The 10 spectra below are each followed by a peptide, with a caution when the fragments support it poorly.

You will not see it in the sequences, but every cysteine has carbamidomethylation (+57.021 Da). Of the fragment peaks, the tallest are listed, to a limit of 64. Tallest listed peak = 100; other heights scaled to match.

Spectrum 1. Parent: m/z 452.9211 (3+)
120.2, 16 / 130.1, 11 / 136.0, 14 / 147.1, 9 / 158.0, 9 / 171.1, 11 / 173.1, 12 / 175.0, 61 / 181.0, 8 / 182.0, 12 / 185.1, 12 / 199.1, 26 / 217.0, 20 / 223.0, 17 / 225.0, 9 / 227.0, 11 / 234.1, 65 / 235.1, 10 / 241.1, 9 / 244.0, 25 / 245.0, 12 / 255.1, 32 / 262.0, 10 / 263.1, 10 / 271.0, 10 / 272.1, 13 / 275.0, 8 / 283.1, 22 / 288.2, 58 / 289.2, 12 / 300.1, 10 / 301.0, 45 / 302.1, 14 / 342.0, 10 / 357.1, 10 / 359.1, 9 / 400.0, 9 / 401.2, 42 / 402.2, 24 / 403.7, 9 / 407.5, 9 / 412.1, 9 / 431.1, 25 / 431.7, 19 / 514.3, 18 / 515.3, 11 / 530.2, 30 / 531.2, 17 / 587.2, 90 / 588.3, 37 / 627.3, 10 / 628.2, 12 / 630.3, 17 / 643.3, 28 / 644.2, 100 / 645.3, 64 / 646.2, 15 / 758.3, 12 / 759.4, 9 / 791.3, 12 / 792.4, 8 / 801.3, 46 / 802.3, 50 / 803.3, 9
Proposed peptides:
  LGEKPDEVKVSR 75%
  other 25%
Peaks accounted for:
120.2, 16 (?) / 130.1, 11 (?) / 136.0, 14 (?) / 147.1, 9 (?) / 158.0, 9 (?) / 171.1, 11 (b(2)+) / 173.1, 12 (?) / 175.0, 61 (y(1)+) / 181.0, 8 (?) / 182.0, 12 (?) / 185.1, 12 (?) / 199.1, 26 (?) / 217.0, 20 (?) / 223.0, 17 (?) / 225.0, 9 (?) / 227.0, 11 (?) / 234.1, 65 (?) / 235.1, 10 (?) / 241.1, 9 (?) / 244.0, 25 (?) / 245.0, 12 (?) / 255.1, 32 (?) / 262.0, 10 (y(2)+) / 263.1, 10 (?) / 271.0, 10 (?) / 272.1, 13 (a(3)+) / 275.0, 8 (?) / 283.1, 22 (?) / 288.2, 58 (?) / 289.2, 12 (?) / 300.1, 10 (b(3)+) / 301.0, 45 (?) / 302.1, 14 (?) / 342.0, 10 (?) / 357.1, 10 (?) / 359.1, 9 (?) / 400.0, 9 (?) / 401.2, 42 (?) / 402.2, 24 (?) / 403.7, 9 (?) / 407.5, 9 (?) / 412.1, 9 (?) / 431.1, 25 (?) / 431.7, 19 (?) / 514.3, 18 (?) / 515.3, 11 (?) / 530.2, 30 (?) / 531.2, 17 (?) / 587.2, 90 (?) / 588.3, 37 (?) / 627.3, 10 (?) / 628.2, 12 (?) / 630.3, 17 (?) / 643.3, 28 (?) / 644.2, 100 (?) / 645.3, 64 (?) / 646.2, 15 (?) / 758.3, 12 (?) / 759.4, 9 (?) / 791.3, 12 (?) / 792.4, 8 (?) / 801.3, 46 (?) / 802.3, 50 (?) / 803.3, 9 (?)

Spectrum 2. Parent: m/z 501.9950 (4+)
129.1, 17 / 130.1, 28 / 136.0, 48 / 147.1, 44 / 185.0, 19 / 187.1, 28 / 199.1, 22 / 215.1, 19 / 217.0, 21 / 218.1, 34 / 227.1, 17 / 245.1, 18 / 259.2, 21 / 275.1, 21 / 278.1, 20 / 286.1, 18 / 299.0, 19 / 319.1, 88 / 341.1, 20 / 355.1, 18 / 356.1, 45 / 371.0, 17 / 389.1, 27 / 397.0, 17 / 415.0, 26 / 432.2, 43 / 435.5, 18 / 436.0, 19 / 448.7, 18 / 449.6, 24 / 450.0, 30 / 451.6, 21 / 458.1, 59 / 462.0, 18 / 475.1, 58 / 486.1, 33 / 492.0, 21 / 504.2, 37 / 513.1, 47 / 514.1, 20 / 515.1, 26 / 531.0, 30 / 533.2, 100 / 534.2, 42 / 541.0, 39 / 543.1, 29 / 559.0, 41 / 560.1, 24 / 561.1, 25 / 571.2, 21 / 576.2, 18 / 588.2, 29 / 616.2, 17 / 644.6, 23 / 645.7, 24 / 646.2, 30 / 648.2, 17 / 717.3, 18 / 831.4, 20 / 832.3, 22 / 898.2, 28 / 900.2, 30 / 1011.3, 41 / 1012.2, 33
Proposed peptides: unassigned

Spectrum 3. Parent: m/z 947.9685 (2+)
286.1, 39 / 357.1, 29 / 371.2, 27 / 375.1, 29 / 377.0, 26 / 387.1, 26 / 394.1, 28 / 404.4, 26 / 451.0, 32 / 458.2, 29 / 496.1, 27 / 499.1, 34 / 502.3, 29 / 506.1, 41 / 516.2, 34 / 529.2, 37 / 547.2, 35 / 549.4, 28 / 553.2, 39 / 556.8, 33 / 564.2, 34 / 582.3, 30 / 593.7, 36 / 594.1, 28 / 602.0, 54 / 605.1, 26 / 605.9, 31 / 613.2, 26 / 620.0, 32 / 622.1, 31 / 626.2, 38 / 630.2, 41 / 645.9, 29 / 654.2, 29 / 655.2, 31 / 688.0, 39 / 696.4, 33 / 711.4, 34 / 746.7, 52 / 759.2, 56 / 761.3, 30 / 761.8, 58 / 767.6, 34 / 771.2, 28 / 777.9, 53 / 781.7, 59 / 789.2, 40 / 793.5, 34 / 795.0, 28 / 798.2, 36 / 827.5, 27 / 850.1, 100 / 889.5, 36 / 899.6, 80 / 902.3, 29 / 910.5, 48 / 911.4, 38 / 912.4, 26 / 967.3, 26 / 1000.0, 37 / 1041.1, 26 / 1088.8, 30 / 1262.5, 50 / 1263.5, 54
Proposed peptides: no confident match

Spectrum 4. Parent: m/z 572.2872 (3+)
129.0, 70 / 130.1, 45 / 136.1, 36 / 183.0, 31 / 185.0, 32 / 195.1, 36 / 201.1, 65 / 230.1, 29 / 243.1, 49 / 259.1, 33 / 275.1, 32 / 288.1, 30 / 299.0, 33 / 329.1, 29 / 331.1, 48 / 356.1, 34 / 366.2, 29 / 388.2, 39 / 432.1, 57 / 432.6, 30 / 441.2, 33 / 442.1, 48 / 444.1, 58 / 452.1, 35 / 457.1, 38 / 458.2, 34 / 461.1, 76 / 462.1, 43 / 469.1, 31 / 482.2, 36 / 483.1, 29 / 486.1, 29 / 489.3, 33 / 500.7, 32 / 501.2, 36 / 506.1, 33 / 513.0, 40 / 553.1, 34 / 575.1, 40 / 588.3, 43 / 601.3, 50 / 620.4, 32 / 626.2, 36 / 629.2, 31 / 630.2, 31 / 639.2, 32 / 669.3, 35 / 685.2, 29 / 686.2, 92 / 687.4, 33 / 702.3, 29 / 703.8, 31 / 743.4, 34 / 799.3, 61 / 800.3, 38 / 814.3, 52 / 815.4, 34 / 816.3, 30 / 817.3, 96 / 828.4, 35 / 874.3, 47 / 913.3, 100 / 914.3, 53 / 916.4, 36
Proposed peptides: unassigned

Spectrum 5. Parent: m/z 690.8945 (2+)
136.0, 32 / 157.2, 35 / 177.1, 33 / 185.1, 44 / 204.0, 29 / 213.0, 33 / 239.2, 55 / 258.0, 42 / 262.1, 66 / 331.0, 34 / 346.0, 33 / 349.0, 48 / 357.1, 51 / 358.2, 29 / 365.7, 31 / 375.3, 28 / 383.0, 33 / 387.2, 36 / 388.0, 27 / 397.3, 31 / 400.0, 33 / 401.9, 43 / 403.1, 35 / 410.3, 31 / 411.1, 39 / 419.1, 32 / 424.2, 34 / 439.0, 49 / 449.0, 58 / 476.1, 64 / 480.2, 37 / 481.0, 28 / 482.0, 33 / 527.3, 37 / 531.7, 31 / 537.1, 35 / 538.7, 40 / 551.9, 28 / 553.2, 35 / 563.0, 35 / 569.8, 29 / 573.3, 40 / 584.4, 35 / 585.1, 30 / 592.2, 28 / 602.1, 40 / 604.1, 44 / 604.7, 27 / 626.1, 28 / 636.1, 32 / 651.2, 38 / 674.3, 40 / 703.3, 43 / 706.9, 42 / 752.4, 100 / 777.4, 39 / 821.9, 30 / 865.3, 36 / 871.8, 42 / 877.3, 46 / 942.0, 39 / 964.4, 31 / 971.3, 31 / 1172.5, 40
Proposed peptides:
  ALMTLVTYLLDK 80%
  other 20%
Peaks accounted for:
136.0, 32 (imm. Y) / 157.2, 35 (a(2)+) / 177.1, 33 (?) / 185.1, 44 (b(2)+) / 204.0, 29 (?) / 213.0, 33 (?) / 239.2, 55 (?) / 258.0, 42 (?) / 262.1, 66 (y(2)+) / 331.0, 34 (?) / 346.0, 33 (?) / 349.0, 48 (?) / 357.1, 51 (?) / 358.2, 29 (?) / 365.7, 31 (?) / 375.3, 28 (y(3)+) / 383.0, 33 (?) / 387.2, 36 (?) / 388.0, 27 (?) / 397.3, 31 (?) / 400.0, 33 (?) / 401.9, 43 (?) / 403.1, 35 (?) / 410.3, 31 (?) / 411.1, 39 (?) / 419.1, 32 (?) / 424.2, 34 (?) / 439.0, 49 (?) / 449.0, 58 (?) / 476.1, 64 (?) / 480.2, 37 (?) / 481.0, 28 (?) / 482.0, 33 (?) / 527.3, 37 (?) / 531.7, 31 (?) / 537.1, 35 (?) / 538.7, 40 (?) / 551.9, 28 (?) / 553.2, 35 (?) / 563.0, 35 (?) / 569.8, 29 (?) / 573.3, 40 (?) / 584.4, 35 (?) / 585.1, 30 (?) / 592.2, 28 (?) / 602.1, 40 (?) / 604.1, 44 (?) / 604.7, 27 (?) / 626.1, 28 (?) / 636.1, 32 (?) / 651.2, 38 (y(5)+) / 674.3, 40 (?) / 703.3, 43 (?) / 706.9, 42 (?) / 752.4, 100 (y(6)+) / 777.4, 39 (?) / 821.9, 30 (?) / 865.3, 36 (?) / 871.8, 42 (?) / 877.3, 46 (?) / 942.0, 39 (?) / 964.4, 31 (y(8)+) / 971.3, 31 (?) / 1172.5, 40 (?)

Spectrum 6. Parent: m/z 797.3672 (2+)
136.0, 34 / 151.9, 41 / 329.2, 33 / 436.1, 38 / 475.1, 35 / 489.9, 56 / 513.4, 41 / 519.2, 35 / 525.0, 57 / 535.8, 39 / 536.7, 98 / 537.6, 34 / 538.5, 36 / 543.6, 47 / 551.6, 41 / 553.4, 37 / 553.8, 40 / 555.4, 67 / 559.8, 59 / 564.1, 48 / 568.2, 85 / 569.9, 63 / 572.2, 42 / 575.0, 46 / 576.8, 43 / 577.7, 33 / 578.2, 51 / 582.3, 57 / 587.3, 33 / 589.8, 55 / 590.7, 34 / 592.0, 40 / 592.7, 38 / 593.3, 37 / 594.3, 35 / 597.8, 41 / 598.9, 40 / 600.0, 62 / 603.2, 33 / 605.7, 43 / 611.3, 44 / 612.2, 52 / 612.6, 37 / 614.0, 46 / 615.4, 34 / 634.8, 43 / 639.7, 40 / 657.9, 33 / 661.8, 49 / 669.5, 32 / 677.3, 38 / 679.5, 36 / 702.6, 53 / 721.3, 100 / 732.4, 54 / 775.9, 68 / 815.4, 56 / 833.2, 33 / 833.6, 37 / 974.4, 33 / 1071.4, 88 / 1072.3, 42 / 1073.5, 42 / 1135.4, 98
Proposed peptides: unknown

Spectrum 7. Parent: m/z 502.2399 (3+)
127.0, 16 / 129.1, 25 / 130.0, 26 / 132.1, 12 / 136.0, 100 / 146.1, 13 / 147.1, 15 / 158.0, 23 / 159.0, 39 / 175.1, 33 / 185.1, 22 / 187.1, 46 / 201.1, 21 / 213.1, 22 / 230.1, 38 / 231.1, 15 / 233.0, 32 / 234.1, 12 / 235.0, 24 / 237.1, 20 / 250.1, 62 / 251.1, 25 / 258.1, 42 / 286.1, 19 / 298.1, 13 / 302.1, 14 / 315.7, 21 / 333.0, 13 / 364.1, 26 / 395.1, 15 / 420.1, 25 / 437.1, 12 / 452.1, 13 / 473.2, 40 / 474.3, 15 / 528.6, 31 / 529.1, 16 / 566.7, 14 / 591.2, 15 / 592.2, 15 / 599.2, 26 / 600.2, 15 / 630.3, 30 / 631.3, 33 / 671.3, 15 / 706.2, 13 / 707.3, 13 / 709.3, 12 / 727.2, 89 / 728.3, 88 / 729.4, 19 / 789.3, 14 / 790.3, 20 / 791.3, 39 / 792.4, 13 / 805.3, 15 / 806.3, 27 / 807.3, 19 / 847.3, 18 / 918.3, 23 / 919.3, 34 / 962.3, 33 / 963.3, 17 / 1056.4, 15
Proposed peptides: unassigned

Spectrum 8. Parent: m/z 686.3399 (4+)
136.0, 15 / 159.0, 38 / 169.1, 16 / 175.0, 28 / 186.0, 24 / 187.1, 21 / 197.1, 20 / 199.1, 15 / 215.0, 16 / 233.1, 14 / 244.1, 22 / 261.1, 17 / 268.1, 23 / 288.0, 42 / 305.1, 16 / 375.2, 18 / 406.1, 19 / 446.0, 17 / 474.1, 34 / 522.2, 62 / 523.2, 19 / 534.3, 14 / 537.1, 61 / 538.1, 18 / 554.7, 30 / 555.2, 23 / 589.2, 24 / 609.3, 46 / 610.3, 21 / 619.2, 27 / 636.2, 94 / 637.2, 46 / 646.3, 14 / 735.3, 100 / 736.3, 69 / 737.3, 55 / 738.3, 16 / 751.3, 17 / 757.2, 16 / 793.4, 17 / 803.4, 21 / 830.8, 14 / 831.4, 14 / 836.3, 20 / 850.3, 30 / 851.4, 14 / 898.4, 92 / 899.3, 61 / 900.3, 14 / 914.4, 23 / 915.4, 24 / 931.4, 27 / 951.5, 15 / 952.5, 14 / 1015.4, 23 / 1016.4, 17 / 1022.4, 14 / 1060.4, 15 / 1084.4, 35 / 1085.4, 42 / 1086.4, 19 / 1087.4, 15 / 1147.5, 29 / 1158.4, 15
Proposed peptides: none found

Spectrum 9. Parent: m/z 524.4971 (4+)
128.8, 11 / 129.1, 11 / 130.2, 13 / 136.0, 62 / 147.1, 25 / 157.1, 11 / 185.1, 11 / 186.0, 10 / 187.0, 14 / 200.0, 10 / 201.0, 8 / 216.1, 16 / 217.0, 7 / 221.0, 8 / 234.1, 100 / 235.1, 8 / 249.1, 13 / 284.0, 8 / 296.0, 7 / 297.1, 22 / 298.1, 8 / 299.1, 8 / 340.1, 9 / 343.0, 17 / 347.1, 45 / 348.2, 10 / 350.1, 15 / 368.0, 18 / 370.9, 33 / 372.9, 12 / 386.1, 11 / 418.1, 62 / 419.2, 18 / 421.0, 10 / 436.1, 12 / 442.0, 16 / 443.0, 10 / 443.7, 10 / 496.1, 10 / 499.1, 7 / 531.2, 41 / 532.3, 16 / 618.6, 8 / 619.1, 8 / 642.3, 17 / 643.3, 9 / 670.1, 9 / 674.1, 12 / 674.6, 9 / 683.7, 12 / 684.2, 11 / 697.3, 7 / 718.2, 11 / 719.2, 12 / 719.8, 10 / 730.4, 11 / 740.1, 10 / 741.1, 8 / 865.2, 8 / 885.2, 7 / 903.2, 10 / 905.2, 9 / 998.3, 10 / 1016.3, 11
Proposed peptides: unknown

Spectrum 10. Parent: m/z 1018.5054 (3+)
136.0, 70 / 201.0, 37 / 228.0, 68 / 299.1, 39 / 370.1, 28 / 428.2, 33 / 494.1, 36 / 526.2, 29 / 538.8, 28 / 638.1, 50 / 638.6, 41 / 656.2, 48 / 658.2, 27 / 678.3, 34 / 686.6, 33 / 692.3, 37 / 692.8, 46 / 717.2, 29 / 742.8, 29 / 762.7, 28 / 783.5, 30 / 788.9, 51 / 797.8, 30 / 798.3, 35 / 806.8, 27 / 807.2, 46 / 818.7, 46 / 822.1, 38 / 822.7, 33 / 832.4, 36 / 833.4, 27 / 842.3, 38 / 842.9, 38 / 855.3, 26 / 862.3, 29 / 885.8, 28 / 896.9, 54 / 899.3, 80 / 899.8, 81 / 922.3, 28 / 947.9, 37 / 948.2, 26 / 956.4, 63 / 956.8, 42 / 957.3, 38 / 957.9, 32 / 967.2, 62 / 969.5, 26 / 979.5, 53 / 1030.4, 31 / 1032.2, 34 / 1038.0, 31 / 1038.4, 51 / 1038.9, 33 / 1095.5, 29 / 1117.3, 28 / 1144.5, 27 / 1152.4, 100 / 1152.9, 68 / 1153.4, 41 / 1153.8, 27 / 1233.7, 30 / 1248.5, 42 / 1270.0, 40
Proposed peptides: unidentified

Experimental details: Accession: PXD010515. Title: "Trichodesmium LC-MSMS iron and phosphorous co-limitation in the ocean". This one is from Trichodesmium erythraeum IMS101. The sample: strain: IMS101. Proteins were cut into peptides with trypsin. Acquisition instrument: Orbitrap Fusion. Fragments were measured at unit resolution, so match them within 0.5 m/z.